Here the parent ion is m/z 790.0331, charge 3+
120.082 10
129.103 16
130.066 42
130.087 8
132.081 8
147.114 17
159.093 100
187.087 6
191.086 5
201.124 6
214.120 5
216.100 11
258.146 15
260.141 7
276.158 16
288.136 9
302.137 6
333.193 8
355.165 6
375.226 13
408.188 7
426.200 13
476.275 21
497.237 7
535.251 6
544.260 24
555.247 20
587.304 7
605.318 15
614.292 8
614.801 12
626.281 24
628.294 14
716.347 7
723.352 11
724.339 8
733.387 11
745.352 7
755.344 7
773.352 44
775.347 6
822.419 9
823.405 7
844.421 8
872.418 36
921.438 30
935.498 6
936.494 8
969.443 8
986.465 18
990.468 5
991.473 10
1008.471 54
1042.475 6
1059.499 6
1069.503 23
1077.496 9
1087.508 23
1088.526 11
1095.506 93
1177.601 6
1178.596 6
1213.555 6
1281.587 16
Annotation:
  147.114 y1
  276.158 y2
  375.226 y3
  476.275 y4
  605.318 y5
  733.387 y6
  921.438 y8
  1008.471 y9
  1095.506 y10
  1281.587 y11
  355.165 b3
  426.200 b4
  555.247 b5
  626.281 b6
  773.352 b7
  872.418 b8
  986.465 b9
  1087.508 b10
  544.260 b10++
  724.339 b13++
  129.103 y1-H2O
  130.087 y1-NH3
  258.146 y2-H2O
  130.066 y2-NH3++
  587.304 y5-H2O
  716.347 y6-NH3
  990.468 y9-H2O
  1077.496 y10-H2O
  408.188 b4-H2O
  755.344 b7-H2O
  969.443 b9-NH3
  1069.503 b10-H2O
  535.251 b10-H2O++
  628.294 b11-H2O++
  745.352 a7
  844.421 a8
  201.124 TV internal
  214.120 VN internal
  216.100 NT internal
  260.141 TW-CO internal
  288.136 TW internal
  120.082 F immonium
  159.093 W immonium
Peptide: [-17.0265]-QDKAEAFVNTWSSMGQETVEK
Confidence in the match: 0.99
Mods: cyclisation to pyroglutamate on the N-terminus; Molecular formula: C102H154N26O37S; Precursor mass error: +3.6 ppm; Bonds covered: 17 of 20; Organism: Homo sapiens; Measured neutral mass: 2367.077 Da; Residues whose order the peaks leave open: Q1-K3, M14-G15

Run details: Sample from Homo sapiens. Cleavage enzyme: trypsin. The experiment used HCD for fragmentation.